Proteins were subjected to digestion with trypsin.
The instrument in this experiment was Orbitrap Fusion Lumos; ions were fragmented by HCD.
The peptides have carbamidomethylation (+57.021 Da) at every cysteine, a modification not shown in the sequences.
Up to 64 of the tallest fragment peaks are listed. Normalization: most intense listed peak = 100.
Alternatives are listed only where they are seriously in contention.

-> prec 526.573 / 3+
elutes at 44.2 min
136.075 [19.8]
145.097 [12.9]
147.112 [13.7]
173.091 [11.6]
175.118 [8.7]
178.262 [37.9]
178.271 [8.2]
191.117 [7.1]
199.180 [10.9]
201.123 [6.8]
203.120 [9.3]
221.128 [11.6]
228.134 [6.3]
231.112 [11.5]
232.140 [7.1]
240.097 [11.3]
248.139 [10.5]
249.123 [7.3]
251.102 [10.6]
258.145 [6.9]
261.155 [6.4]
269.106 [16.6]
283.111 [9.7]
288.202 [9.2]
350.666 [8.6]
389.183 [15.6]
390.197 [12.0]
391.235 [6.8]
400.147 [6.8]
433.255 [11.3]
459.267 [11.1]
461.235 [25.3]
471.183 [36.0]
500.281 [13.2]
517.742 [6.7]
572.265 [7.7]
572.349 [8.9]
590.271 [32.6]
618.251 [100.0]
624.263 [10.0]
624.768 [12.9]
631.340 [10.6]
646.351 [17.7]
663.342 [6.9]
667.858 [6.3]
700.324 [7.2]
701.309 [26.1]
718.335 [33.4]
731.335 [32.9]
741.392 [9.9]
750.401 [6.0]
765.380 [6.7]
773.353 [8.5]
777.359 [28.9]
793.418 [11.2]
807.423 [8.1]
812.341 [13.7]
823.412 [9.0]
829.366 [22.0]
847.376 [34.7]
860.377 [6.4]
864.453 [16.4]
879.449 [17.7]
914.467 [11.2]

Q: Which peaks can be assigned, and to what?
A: y1 147.112 | y3 390.197 | y4 461.235 | y5 590.271 | y6 718.335 | y7 847.376 | b2 269.106 | b3 400.147 | b4 471.183 | b5 618.251 | b6 731.335 | b7 860.377 | y2-H2O 258.145 | y5-H2O 572.265 | y6-H2O 700.324 | y6-NH3 701.309 | y6-H2O++ 350.666 | y7-H2O 829.366

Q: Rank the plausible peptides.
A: HMMAFIEQEANEK [firm, 99%]

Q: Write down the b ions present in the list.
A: b2, b3, b4, b5, b6 and b7.